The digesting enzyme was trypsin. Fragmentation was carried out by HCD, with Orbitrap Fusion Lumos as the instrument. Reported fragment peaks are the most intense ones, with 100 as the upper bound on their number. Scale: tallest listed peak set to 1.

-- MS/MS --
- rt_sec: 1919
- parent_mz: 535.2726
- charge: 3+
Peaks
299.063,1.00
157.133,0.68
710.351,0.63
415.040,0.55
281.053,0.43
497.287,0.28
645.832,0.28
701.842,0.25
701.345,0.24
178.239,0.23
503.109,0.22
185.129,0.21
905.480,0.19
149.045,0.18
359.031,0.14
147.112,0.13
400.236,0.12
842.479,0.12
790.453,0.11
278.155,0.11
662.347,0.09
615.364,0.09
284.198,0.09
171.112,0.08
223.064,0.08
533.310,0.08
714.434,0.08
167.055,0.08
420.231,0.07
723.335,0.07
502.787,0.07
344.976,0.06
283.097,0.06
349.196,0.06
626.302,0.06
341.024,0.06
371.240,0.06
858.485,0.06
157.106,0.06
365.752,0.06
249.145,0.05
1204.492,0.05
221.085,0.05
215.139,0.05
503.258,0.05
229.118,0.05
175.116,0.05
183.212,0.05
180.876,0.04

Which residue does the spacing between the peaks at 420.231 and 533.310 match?
Taking the difference yields 113.079, in agreement with leucine or isoleucine (L/I), residue mass 113.084.

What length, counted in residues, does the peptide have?
Its length is 15 residues.

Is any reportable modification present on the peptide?
No, nothing to report.

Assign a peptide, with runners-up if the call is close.
ALEGNDVDKELAAMK
Estimated confidence: 99%

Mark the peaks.
  157.13 a2
  710.35 y13²⁺
  645.83 y12²⁺
  701.84 y13-NH3²⁺
  701.35 y13-H2O²⁺
  185.13 b2
  905.48 y8
  147.11 y1
  790.45 y7
  278.16 y2
  662.35 y6
  533.31 y5
  420.23 y4
  349.20 y3